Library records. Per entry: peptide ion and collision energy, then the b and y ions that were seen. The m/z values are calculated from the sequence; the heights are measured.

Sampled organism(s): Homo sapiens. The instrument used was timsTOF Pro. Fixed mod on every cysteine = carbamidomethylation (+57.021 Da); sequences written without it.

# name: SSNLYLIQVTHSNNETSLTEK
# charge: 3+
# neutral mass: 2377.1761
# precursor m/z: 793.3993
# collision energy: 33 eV
    565.2617 : 62 = b5
    630.2968 : 45 = y11²⁺
    678.3457 : 61 = b6
    678.3668 : 49 = y6
    729.3728 : 77 = b13²⁺
    730.3548 : 41 = y13²⁺
    786.3943 : 100 = b14²⁺
    791.4298 : 67 = b7
    794.3841 : 68 = y14²⁺
    850.9155 : 83 = b15²⁺
    850.9261 : 67 = y15²⁺
    901.4394 : 89 = b16²⁺
    921.4524 : 7 = y8
    1001.4974 : 67 = b18²⁺
    1018.5568 : 42 = b9
    1035.4952 : 50 = y9
    1052.0212 : 46 = b19²⁺
    1116.5426 : 35 = b20²⁺

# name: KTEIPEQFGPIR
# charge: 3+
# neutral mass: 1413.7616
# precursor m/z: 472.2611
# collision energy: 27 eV
    288.2030 : 50 = y2
    385.2558 : 60 = y3
    442.2773 : 73 = y4
    472.2766 : 61 = b4
    589.3456 : 84 = y5
    698.3719 : 100 = b6
    717.4042 : 38 = y6
    826.4305 : 59 = b7
    846.4468 : 52 = y7
    943.4996 : 66 = y8

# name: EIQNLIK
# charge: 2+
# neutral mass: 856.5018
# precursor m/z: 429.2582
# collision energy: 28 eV
    260.1969 : 3 = y2
    373.2809 : 25 = y3
    485.2354 : 19 = b4
    487.3239 : 48 = y4
    615.3824 : 100 = y5

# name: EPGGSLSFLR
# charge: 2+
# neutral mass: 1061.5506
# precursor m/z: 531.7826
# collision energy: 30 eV
    435.2714 : 63 = y3
    522.3035 : 73 = y4
    635.3875 : 32 = y5
    722.4196 : 58 = y6
    779.4410 : 61 = y7
    836.4625 : 100 = y8

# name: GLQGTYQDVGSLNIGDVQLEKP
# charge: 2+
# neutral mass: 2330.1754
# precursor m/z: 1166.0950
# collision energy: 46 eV
    373.2082 : 84 = y3
    486.2922 : 70 = y4
    614.3508 : 62 = y5
    713.4192 : 41 = y6
    748.3624 : 79 = b7
    863.3894 : 78 = b8
    885.4677 : 51 = y8
    962.4578 : 51 = b9
    998.5517 : 54 = y9
    1019.4792 : 100 = b10
    1112.5946 : 66 = y10
    1333.6383 : 60 = b13

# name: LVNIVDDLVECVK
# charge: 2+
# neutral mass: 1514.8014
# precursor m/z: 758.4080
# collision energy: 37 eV
    327.2027 : 48 = b3
    440.2867 : 90 = b4
    535.2545 : 67 = y4
    634.3229 : 55 = y5
    747.4069 : 86 = y6
    769.4091 : 69 = b7
    862.4339 : 68 = y7
    882.4931 : 74 = b8
    977.4608 : 100 = y8
    1076.5293 : 61 = y9
    1189.6133 : 56 = y10
    1303.6562 : 45 = y11

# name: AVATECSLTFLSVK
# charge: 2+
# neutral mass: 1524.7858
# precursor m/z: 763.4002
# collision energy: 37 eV
    333.2133 : 45 = y3
    343.1976 : 75 = b4
    593.3657 : 100 = y5
    694.4134 : 54 = y6
    719.3029 : 49 = b7
    807.4975 : 20 = y7
    832.3869 : 23 = b8
    894.5295 : 77 = y8
    933.4346 : 47 = b9
    1054.5602 : 97 = y9
    1183.6028 : 20 = y10
    1284.6504 : 48 = y11
    1355.6875 : 12 = y12

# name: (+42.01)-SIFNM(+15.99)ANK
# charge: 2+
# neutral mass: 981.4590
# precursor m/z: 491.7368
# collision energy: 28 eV
    261.1557 : 36 = y2
    593.2712 : 70 = y5
    722.3178 : 28 = b6
    740.3396 : 100 = y6
    853.4236 : 30 = y7

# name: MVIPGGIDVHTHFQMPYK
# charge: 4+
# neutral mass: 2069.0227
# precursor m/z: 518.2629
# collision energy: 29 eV
    310.1761 : 52 = y2
    407.2289 : 68 = y3
    526.2551 : 73 = y8²⁺
    538.2694 : 32 = y4
    644.3188 : 58 = y10²⁺
    666.3279 : 44 = y5
    786.8850 : 25 = y13²⁺
    813.3964 : 85 = y6
    815.3958 : 71 = y14²⁺
    863.9221 : 100 = y15²⁺
    950.4553 : 48 = y7
    1051.5029 : 29 = y8
    1188.5619 : 84 = y9

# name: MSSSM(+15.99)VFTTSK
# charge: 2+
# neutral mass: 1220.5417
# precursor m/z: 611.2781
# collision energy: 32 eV
    306.1118 : 50 = b3
    335.1925 : 84 = y3
    436.2402 : 81 = y4
    583.3086 : 100 = y5
    682.3770 : 56 = y6
    786.3161 : 58 = b7
    829.4124 : 80 = y7
    916.4445 : 74 = y8
    1003.4765 : 70 = y9
    1090.5085 : 69 = y10

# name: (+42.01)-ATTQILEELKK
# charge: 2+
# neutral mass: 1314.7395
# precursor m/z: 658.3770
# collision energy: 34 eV
    557.2930 : 37 = b5
    646.3770 : 47 = y5
    670.3770 : 46 = b6
    759.4611 : 62 = y6
    928.4622 : 99 = b8
    1041.5463 : 40 = b9
    1169.6412 : 100 = b10

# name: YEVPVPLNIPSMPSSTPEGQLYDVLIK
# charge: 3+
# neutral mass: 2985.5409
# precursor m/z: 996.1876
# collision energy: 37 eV
    293.1132 : 29 = b2
    373.2809 : 24 = y3
    392.1816 : 64 = b3
    472.3493 : 37 = y4
    489.2344 : 59 = b4
    587.3763 : 38 = y5
    588.3028 : 79 = b5
    589.3268 : 5 = y10²⁺
    637.8531 : 77 = y11²⁺
    685.3555 : 16 = b6
    688.3770 : 48 = y12²⁺
    731.8930 : 29 = y13²⁺
    750.4396 : 49 = y6
    798.4396 : 23 = b7
    823.9354 : 100 = y15²⁺
    863.5237 : 25 = y7
    889.4557 : 56 = y16²⁺
    912.4825 : 50 = b8
    932.9717 : 32 = y17²⁺
    981.4980 : 95 = y18²⁺
    991.5823 : 14 = y8
    1025.5667 : 91 = b9
    1038.0400 : 24 = y19²⁺
    1048.6038 : 30 = y9
    1095.0615 : 44 = y20²⁺
    1122.6194 : 34 = b10
    1177.6464 : 28 = y10
    1200.1300 : 41 = y22²⁺
    1209.6514 : 8 = b11
    1274.6991 : 37 = y11
    1298.1906 : 40 = y24²⁺
    1340.6919 : 19 = b12
    1375.7467 : 4 = y12
    1462.7788 : 16 = y13
    1611.8087 : 11 = b15

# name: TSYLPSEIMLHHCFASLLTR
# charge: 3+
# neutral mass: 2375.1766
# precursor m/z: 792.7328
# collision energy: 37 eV
    352.1503 : 40 = b3
    465.2344 : 91 = b4
    552.7845 : 31 = y9²⁺
    562.2872 : 25 = b5
    589.3668 : 12 = y5
    621.3140 : 29 = y10²⁺
    636.8183 : 37 = b11²⁺
    660.4039 : 23 = y6
    677.8561 : 51 = y11²⁺
    705.3477 : 20 = b12²⁺
    743.3763 : 19 = y12²⁺
    799.9183 : 28 = y13²⁺
    807.4723 : 20 = y7
    864.4396 : 59 = y14²⁺
    907.9556 : 28 = y15²⁺
    956.4821 : 100 = y16²⁺
    967.5030 : 29 = y8
    1013.0240 : 42 = y17²⁺
    1094.5558 : 30 = y18²⁺
    1104.5619 : 23 = y9
    1241.6207 : 29 = y10
    1354.7048 : 9 = y11
    1409.6882 : 30 = b12
    1485.7454 : 3 = y12